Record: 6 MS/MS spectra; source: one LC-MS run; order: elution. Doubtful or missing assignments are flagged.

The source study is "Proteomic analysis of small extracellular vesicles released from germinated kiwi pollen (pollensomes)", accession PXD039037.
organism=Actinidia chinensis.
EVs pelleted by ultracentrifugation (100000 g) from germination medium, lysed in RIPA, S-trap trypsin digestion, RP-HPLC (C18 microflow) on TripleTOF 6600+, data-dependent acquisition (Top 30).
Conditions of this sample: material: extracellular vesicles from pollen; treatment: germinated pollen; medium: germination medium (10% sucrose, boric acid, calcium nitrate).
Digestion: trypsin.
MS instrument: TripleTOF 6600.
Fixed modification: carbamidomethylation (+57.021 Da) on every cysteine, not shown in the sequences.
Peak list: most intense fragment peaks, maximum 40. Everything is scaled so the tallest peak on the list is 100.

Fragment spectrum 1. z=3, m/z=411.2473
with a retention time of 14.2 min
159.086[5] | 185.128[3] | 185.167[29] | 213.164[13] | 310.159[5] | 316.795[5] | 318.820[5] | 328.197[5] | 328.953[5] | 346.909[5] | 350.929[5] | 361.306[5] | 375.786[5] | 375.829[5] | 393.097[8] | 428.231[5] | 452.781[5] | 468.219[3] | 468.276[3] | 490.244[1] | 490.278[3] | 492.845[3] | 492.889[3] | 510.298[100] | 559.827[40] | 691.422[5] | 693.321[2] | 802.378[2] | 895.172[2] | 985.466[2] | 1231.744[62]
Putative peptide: LVDGRPPPRPK
Match probability: 85%
Other contenders: none in contention
Matched intensity: 56%
Measured neutral mass: 1230.720 Da
Ion assignments: 185.17 (a2); 213.16 (b2); 428.23 (int. VDGR); 452.78 (y8++); 510.30 (y9++); 559.83 (y10++); 691.42 (y6)

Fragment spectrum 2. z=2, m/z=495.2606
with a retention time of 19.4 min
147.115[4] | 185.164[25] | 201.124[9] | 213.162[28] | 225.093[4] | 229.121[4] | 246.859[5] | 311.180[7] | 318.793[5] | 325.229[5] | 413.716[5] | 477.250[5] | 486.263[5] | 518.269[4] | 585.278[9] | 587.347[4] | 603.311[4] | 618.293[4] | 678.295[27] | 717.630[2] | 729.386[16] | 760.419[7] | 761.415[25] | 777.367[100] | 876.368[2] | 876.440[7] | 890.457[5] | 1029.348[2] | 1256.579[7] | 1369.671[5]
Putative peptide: LVVDAETDK
Match probability: 80%
Other contenders: none in contention
Measured neutral mass: 988.507 Da
Ion assignments: 147.12 (y1); 185.16 (a2); 213.16 (b2); 486.26 (prec-H2O++); 678.30 (y6); 777.37 (y7); 876.44 (y8)

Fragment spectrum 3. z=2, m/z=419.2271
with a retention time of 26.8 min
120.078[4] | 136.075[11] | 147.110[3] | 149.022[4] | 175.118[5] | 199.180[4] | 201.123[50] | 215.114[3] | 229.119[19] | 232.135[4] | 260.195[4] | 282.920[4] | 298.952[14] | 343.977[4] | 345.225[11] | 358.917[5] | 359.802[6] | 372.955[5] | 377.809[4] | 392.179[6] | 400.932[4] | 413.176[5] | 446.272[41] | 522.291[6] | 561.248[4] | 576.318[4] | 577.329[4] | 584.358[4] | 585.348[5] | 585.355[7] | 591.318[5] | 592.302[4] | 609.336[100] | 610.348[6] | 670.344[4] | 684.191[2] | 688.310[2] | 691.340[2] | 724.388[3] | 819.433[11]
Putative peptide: DIYTLGR
Match probability: 25%
Other contenders: DLYTLGR (prob. 25%)
The I/L forms fit the peaks equally well.
Measured neutral mass: 836.440 Da
Ion assignments, taking the likeliest candidate: 136.08 (imm Y); 175.12 (y1); 201.12 (a2); 215.11 (y2-NH3); 229.12 (b2); 345.23 (y3); 392.18 (b3); 446.27 (y4); 591.32 (y5-H2O); 592.30 (y5-NH3); 609.34 (y5)

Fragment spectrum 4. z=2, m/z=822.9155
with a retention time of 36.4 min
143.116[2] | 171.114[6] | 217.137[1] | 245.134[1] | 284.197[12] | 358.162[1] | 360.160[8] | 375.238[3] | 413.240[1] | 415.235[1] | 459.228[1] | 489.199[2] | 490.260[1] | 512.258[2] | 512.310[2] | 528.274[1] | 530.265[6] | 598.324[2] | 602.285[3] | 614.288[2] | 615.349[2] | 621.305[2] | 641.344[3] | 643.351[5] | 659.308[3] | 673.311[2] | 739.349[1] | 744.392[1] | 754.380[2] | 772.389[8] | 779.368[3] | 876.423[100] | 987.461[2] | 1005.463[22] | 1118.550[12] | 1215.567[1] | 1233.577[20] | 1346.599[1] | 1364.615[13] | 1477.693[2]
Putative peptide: unassigned
Measured neutral mass: 1643.816 Da

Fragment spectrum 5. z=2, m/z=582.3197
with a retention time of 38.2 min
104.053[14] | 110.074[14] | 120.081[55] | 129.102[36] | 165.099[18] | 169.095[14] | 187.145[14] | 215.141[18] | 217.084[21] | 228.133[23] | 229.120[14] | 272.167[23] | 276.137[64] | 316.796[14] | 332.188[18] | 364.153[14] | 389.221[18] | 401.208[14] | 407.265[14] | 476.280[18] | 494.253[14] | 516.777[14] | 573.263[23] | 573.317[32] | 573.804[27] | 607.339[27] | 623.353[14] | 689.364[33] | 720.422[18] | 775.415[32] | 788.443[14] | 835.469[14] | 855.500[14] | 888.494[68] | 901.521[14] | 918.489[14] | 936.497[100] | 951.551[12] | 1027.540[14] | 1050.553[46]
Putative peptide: LNTDIAELFK
Match probability: 95%
Other contenders: none in contention
Matched intensity: 43%
Measured neutral mass: 1162.625 Da
Ion assignments: 120.08 (imm F); 129.10 (y1-H2O); 228.13 (b2); 407.27 (y3); 516.78 (y9-H2O++); 573.32 (prec-H2O++); 573.80 (prec-NH3++); 607.34 (y5); 720.42 (y6); 835.47 (y7); 918.49 (y8-H2O); 936.50 (y8); 1050.55 (y9)

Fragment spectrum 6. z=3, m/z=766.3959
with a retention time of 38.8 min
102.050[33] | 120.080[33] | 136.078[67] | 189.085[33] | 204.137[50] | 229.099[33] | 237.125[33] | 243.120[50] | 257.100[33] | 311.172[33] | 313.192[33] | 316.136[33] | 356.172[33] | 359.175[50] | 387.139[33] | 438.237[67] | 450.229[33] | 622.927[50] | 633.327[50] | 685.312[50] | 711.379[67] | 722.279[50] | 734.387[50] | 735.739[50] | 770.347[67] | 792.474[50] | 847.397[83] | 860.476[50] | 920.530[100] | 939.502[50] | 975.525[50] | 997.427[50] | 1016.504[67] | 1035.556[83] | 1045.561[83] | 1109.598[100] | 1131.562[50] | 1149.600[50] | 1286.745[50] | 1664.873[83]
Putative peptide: FKDEIPQYQIDQLIQGYAK
Match probability: 80%
Other contenders: none in contention
Measured neutral mass: 2296.166 Da
Ion assignments: 120.08 (imm F); 136.08 (imm Y); 438.24 (y4); 633.33 (b5); 711.38 (y12-H2O++); 792.47 (y7); 920.53 (y8); 1035.56 (y9); 1131.56 (b9-H2O); 1664.87 (y14)